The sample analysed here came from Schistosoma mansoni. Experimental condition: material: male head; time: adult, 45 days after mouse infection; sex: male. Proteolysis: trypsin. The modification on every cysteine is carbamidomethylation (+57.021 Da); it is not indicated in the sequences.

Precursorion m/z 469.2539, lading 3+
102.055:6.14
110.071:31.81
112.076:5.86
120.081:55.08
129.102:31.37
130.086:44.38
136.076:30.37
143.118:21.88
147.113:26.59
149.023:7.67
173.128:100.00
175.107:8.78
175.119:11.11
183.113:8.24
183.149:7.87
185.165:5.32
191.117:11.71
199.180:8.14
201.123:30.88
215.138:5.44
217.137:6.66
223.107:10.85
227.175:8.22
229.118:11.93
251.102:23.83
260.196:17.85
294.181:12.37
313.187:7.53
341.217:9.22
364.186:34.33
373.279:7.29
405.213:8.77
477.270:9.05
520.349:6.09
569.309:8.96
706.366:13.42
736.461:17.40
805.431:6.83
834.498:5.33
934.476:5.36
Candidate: TTGIVEVHFQFK [0.99]
Mods: none
Molecular formula: C66H100N16O18
Calculated mass: 1404.7402 Da
Intensity explained: 38%
Bond coverage: 6 of 11
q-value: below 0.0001
Neutral mass: 1404.740 Da
Residues the ladder does not order: T1-V5, F9-Q10
Annotation:
102.055:6.14 imm E
110.071:31.81 imm H
112.076:5.86 none
120.081:55.08 imm F
129.102:31.37 y1-H2O
130.086:44.38 y1-NH3
136.076:30.37 none
143.118:21.88 none
147.113:26.59 y1
149.023:7.67 none
173.128:100.00 none
175.107:8.78 a2
175.119:11.11 none
183.113:8.24 none
183.149:7.87 none
185.165:5.32 none
191.117:11.71 none
199.180:8.14 none
201.123:30.88 none
215.138:5.44 none
217.137:6.66 none
223.107:10.85 none
227.175:8.22 none
229.118:11.93 none
251.102:23.83 none
260.196:17.85 none
294.181:12.37 y2
313.187:7.53 none
341.217:9.22 none
364.186:34.33 none
373.279:7.29 none
405.213:8.77 y3-NH3
477.270:9.05 none
520.349:6.09 none
569.309:8.96 y4
706.366:13.42 y5
736.461:17.40 none
805.431:6.83 y6
834.498:5.33 none
934.476:5.36 y7